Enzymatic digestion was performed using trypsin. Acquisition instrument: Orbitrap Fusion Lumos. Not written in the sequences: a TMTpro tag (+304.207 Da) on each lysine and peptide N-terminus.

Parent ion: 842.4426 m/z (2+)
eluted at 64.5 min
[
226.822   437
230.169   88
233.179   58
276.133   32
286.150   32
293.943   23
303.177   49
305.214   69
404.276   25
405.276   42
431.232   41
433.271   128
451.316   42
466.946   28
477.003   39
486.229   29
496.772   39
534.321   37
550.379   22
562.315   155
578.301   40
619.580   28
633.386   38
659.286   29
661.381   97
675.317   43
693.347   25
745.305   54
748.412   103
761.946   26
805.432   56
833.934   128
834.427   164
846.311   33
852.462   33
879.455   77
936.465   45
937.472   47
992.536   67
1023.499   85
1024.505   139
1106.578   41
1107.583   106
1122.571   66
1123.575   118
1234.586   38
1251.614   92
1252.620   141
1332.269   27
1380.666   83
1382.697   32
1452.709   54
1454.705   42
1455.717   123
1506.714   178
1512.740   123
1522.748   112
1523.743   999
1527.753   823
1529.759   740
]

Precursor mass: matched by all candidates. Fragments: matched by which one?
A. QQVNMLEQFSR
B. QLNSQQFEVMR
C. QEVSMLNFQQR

Candidate C, QEVSMLNFQQR.

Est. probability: 99%
Fragment matches:
ion	m/z
y2	303.18
y3	431.23
y4	578.30
y6	805.43
y7	936.47
y8	1023.50
y9	1122.57
y10	1251.61
b1	433.27
b2	562.32
b3	661.38
b4	748.41
b5	879.46
b6	992.54
b7	1106.58
y2-NH3	286.15
y5-NH3	675.32
y10-NH3	1234.59
a1	405.28
a2	534.32
a3	633.39
precursor-NH3++	833.93
tag ion	305.21
y7 isotope	937.47
y10 isotope	1252.62